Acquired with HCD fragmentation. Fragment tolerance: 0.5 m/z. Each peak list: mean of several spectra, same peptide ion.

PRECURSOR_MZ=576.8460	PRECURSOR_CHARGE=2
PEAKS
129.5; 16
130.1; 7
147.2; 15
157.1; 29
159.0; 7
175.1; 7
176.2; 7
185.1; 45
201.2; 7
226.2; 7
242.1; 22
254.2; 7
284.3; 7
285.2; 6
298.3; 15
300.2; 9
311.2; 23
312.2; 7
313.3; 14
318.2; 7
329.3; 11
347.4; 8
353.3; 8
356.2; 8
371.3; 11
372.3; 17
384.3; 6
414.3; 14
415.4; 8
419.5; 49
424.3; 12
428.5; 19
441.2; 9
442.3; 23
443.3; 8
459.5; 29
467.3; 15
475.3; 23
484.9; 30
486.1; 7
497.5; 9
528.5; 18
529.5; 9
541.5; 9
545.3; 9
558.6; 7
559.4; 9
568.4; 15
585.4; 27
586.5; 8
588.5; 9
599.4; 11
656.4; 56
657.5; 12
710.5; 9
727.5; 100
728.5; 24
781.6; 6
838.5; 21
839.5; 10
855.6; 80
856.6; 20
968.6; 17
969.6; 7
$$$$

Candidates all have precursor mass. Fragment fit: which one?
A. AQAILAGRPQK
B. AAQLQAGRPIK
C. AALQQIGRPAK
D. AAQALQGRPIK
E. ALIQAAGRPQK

Option E.

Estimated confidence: high
Peak labels: 147.2 y_1+, 372.3 y_3+, 528.5 y_4+, 585.4 y_5+, 656.4 y_6+, 727.5 y_7+, 855.6 y_8+, 428.5 y_8++, 968.6 y_9+, 484.9 y_9++, 541.5 y_10++, 185.1 b_2+, 298.3 b_3+, 497.5 b_5+, 781.6 b_8+, 130.1 y_1-NH3+, 838.5 y_8-NH3+, 157.1 a_2+, 586.5 y_5+ iso1, 657.5 y_6+ iso1, 728.5 y_7+ iso1, 839.5 y_8-NH3+ iso1, 856.6 y_8+ iso1, 969.6 y_9+ iso1